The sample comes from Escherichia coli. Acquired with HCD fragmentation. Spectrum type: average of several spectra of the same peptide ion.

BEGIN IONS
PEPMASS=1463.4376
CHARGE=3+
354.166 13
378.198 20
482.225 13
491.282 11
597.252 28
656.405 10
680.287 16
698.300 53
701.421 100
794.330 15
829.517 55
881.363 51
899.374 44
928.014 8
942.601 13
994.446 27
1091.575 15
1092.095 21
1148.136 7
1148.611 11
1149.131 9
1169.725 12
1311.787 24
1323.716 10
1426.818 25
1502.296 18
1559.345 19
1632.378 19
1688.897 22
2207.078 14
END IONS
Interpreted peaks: y7 at 701.421 | y8 at 829.517 | b6 at 698.300 | b8-H2O at 881.363 | b8 at 899.374 | b5 at 597.252 | b9-H2O at 994.446 | y14 at 1426.818 | y13 at 1311.787 | y34++ at 1688.897 | y24++ 13C at 1092.095 | y4 at 378.198 | y33++ at 1632.378 | y31++ at 1502.296 | b6-H2O at 680.287 | y24++ at 1091.575 | b7-H2O at 794.330 | b19 at 2207.078 | y9 at 942.601 | b4 at 482.225 | b3 at 354.166 | y11 at 1169.725 | y5 at 491.282 | y13++ at 656.405 | y28++ at 1323.716 | y19++ at 928.014 | y25++ at 1148.136
Candidate: Q[Gln->pyro-Glu]LEQDTNSILFIDEIHTIIGAGAASGGQVDAANLIKPLLSSGK [probable, 90%]
Modifications: cyclisation to pyroglutamate on Q1
Monoisotopic mass: 4387.2911 Da
Explained intensity: 94%
Backbone bonds with an ion: 20 of 42
Protein: ATP-dependent Clp protease ATP-binding subunit ClpA (clpA, P0ABH9)
Protein positions: 273-315
Species: Escherichia coli
Residues whose order the peaks leave open: Q1-E3, N7-S8, F11-I12, D13-I15, H16-I18, G20-A24, S25-V29, N33-L34, P37-L38, S40-K43